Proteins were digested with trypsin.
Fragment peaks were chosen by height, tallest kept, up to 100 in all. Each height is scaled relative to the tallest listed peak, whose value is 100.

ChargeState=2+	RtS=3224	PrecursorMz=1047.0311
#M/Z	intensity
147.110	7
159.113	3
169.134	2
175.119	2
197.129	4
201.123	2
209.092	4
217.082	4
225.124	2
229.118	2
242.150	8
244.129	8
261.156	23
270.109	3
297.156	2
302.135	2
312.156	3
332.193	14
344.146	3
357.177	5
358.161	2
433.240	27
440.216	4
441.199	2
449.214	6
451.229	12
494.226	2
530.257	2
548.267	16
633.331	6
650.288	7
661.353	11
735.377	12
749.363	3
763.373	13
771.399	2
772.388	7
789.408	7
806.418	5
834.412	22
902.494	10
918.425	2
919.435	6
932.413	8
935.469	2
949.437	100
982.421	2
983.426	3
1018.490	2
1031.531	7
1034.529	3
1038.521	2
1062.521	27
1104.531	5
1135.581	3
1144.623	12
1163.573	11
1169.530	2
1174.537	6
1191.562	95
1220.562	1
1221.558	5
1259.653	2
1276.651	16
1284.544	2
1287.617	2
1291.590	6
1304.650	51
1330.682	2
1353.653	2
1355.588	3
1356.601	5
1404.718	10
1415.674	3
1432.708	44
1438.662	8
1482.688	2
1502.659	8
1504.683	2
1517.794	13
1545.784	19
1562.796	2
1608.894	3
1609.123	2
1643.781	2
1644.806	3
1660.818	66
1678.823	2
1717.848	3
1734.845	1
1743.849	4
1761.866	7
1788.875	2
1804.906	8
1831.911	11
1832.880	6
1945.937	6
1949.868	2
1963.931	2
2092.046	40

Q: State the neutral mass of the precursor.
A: M = (m/z − 1.00728) × 2 = 2092.048 Da.

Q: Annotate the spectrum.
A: 147.110 = y(1) +K | 261.156 = y(2) +N | 332.193 = y(3) +A | 433.240 = y(4) +T | 548.267 = y(5) +D | 661.353 = y(6) +L | 789.408 = y(7) +Q | 902.494 = y(8) +I | 1031.531 = y(9) +E | 1144.623 = y(10) +L | 1259.653 = y(11) +D | 1330.682 = y(12) +A | 449.214 = b(3) +RYE | 650.288 = b(5) +SN | 763.373 = b(6) +I | 834.412 = b(7) +A | 949.437 = b(8) +D | 1062.521 = b(9) +L | 1191.562 = b(10) +E | 1304.650 = b(11) +I | 1432.708 = b(12) +Q | 1545.784 = b(13) +L | 1660.818 = b(14) +D | 1761.866 = b(15) +T | 244.129 = y(2)-NH3 | 530.257 = y(5)-H2O | 771.399 = y(7)-H2O | 772.388 = y(7)-NH3 | 932.413 = b(8)-NH3 | 1174.537 = b(10)-NH3 | 1287.617 = b(11)-NH3 | 1415.674 = b(12)-NH3 | 1643.781 = b(14)-NH3 | 1743.849 = b(15)-H2O | 735.377 = a(6) | 806.418 = a(7) | 1034.529 = a(9) | 1163.573 = a(10) | 1276.651 = a(11) | 1404.718 = a(12) | 1517.794 = a(13) | 1038.521 = precursor-NH3^2+ | 201.123 = internal DL-CO | 217.082 = internal ES | 229.118 = internal DL | 242.150 = internal IQ | 357.177 = internal QLD | 358.161 = internal DLE

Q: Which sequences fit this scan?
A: RYESNIADLEIQLDTANK
Certainty: 99%

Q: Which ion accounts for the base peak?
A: The peak at m/z 949.437 belongs to b(8), i.e. the first 8 residues (RYESNIAD), charge 1+.